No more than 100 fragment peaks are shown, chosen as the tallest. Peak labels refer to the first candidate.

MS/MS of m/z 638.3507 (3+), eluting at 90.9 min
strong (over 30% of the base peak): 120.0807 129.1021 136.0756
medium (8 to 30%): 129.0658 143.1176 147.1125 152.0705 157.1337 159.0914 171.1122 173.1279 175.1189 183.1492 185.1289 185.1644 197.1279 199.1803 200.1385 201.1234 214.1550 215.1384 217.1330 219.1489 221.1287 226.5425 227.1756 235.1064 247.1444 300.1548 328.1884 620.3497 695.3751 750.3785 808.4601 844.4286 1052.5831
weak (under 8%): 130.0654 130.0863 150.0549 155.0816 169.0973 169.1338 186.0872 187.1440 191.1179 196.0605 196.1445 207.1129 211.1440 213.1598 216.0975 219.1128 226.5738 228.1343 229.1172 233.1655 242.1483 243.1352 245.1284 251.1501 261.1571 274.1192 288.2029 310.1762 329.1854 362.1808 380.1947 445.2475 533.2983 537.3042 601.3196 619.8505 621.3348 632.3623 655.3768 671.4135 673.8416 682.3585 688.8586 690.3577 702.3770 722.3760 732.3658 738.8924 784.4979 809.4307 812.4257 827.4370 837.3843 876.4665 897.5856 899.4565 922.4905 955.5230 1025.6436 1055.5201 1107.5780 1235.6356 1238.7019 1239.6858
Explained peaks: y1 +K 147.1125, y2 +Y 310.1762, y4 +NI 537.3042, y6 +SA 695.3751, y7 +L 808.4601, y8 +F 955.5230, y9 +P 1052.5831, b2 +QI 242.1483, b3 +S 329.1854, b12 2+ 688.8586, y1-H2O 129.1021, y1-NH3 130.0863, y11-H2O 2+ 655.3768, y14-H2O 2+ 827.4370, b7-NH3 844.4286, b10-NH3 2+ 601.3196, a2 214.1550, internal-PFLS 445.2475, imm F 120.0807, imm Y 136.0756, imm W 159.0914
First choice: QISWAKFPFLSANIYK - high, 99%
PTMs: none
Elemental formula: C94H137N21O22
Calculated monoisotopic mass: 1912.0247 Da
Matched intensity: 37%
Backbone bonds with an ion: 9 of 15
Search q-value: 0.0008
Protein: 5'-nucleotidase/2',3'-cyclic phosphodiesterase-like hydrolase (Ferpe_0915, H9UBY3)
Location: 116-131
Species: Fervidobacterium pennivorans

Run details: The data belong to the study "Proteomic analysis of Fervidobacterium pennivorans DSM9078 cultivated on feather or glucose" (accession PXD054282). The sample material stems from Fervidobacterium pennivorans DSM 9078. Recorded for this sample: strain: DSM 9078; genome: CP003260. For digestion, trypsin was used. Run on Orbitrap Exploris 480.